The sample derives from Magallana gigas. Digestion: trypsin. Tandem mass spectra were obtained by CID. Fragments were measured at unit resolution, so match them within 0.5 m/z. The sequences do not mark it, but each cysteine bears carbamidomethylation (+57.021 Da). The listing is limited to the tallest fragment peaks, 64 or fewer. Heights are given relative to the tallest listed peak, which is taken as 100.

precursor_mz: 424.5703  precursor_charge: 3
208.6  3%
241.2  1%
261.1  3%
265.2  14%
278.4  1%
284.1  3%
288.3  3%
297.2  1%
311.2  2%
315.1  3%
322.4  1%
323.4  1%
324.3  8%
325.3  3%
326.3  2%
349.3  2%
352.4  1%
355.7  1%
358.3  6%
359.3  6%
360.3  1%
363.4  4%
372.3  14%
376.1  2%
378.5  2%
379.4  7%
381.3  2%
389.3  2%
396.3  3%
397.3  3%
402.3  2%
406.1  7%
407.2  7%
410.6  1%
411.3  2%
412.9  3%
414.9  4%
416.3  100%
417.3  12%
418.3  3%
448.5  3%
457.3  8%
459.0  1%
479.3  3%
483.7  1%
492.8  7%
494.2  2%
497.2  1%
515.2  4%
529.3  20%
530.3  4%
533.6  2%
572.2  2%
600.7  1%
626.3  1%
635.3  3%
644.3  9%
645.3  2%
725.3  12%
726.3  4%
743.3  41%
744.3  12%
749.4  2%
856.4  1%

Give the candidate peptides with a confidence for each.
AGSVAEEVLGAIR, high

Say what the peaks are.
y4++ 208.6; y5++ 265.2; y2 288.3; b4 315.1; y3 359.3; y3 isotope 360.3; b8++ 372.3; y7++ 379.4; y4 416.3; y4 isotope 417.3; b10++ 457.3; y9++ 479.3; b11++ 492.8; b6 515.2; y5 529.3; y5 isotope 530.3; b7 644.3; b7 isotope 645.3; b8-H2O 725.3; b8-H2O isotope 726.3; b8 743.3; b8 isotope 744.3

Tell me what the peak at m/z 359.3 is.
The peak at m/z 359.3 belongs to y3, i.e. the last 3 residues (AIR), charge 1+.

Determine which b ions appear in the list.
b4, b6, b7, b8, b10 and b11.

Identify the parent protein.
Multidrug resistance protein 1 (A0A8W8MIK6), residues 332 to 344 (not unique: other genes encoding it, 1).